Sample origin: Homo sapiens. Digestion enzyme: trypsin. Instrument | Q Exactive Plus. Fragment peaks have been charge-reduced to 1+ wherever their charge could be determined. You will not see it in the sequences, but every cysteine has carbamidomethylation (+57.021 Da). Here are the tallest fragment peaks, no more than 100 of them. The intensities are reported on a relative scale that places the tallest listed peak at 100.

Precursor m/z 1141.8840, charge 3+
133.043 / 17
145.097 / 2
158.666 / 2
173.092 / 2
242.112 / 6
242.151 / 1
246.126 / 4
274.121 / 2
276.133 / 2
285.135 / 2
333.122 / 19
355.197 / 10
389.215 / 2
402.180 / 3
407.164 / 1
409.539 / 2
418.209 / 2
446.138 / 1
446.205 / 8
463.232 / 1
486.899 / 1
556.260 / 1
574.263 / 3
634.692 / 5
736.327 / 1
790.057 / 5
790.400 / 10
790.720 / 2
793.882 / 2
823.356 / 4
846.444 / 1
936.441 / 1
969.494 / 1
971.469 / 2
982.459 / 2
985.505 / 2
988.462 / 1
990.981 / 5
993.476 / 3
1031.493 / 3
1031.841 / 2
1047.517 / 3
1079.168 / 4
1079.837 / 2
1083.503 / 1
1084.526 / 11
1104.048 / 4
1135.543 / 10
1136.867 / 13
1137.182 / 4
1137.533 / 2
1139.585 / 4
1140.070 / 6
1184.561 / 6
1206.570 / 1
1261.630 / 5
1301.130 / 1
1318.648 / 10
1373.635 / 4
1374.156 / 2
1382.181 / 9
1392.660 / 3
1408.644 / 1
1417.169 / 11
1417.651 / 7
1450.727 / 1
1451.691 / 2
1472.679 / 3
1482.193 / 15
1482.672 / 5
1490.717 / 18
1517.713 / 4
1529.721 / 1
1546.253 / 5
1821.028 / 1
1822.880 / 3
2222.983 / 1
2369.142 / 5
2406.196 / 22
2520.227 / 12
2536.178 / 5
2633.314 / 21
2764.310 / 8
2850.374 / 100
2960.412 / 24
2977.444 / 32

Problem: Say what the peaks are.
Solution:
133.043	immonium C(cam)
145.097	a2
173.092	b2
242.151	internal-IQ
246.126	internal-CI-CO
274.121	internal-CI
333.122	b3
402.180	internal-CIQ
418.209	a4
446.205	b4
556.260	b5-H2O
574.263	b5
736.327	y6
793.882	y15++
823.356	y7
936.441	y8
982.459	y19-NH3++
990.981	y19++
1047.517	y20++
1104.048	y21++
1135.543	y10
1139.585	y22++
1206.570	y11
1301.130	b26++
1382.181	y27++
1392.660	y13
1417.169	y28-NH3++
1529.721	y14
1546.253	y30++
1822.880	y17
2406.196	y24
2520.227	y25
2850.374	y28
2960.412	y29-H2O

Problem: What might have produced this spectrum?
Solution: TACIQSENNGAALLSAHVGHSVAAQISNNMTEK [very strong]

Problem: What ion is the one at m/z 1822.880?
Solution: The identity of the m/z 1822.880 peak is y17: the last 17 residues (HVGHSVAAQISNNMTEK), charge 1+.

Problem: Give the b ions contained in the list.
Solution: b2, b3, b4, b5 and b26.

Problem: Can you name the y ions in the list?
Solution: y6, y7, y8, y10, y11, y13, y14, y15, y17, y19, y20, y21, y22, y24, y25, y27, y28 and y30.

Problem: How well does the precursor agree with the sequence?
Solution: m/z calculated: 1141.8842. Resulting error: -0.2 ppm.